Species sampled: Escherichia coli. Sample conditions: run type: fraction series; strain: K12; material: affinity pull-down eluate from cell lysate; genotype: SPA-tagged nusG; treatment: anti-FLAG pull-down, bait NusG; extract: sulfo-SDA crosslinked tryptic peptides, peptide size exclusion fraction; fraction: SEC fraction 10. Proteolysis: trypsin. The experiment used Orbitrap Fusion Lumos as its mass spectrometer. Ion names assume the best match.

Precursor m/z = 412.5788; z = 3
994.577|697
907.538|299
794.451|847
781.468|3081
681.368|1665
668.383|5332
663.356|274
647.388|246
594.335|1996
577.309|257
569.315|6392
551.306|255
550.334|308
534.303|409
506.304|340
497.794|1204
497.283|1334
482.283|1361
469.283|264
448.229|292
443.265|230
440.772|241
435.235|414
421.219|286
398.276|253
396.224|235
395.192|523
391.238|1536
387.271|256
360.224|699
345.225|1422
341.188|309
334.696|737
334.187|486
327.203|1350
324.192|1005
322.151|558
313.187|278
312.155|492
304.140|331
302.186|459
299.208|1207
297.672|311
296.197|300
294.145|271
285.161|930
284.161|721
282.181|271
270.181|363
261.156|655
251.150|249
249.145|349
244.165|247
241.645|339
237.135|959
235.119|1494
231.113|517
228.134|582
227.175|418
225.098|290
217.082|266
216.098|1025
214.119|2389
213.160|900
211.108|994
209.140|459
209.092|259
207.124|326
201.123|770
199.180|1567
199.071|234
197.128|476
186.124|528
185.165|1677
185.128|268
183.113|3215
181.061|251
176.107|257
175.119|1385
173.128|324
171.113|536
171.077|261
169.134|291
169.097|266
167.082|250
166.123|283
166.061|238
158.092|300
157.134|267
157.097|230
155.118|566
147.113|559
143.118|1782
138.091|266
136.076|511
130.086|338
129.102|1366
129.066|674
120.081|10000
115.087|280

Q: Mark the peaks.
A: y(1) at 175.12, y(3) at 345.23, y(4) at 482.28, y(4)^2 at 241.65, y(5) at 569.32, y(5)^2 at 285.16, y(6) at 668.38, y(6)^2 at 334.70, y(7) at 781.47, y(7)^2 at 391.24, y(8)^2 at 440.77, y(9)^2 at 469.28, y(10) at 994.58, y(10)^2 at 497.79, b(2) at 129.07, y(1)-NH3 at 158.09, y(5)-H2O at 551.31, b(7)-H2O at 550.33, internal GGV at 214.12, internal GLG at 228.13, internal GVL at 270.18, internal LGGV at 327.20

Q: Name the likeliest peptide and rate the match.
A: AGLGGVLVSHGLR
Assignment confidence: 99%

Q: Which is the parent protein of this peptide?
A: Prophage integrase IntA (intA, P32053), residues 328 to 340.

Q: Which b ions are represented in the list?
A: b2.

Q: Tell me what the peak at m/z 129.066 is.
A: Peak at m/z 129.066, assigned b(2): the first 2 residues (AG), charge 1+.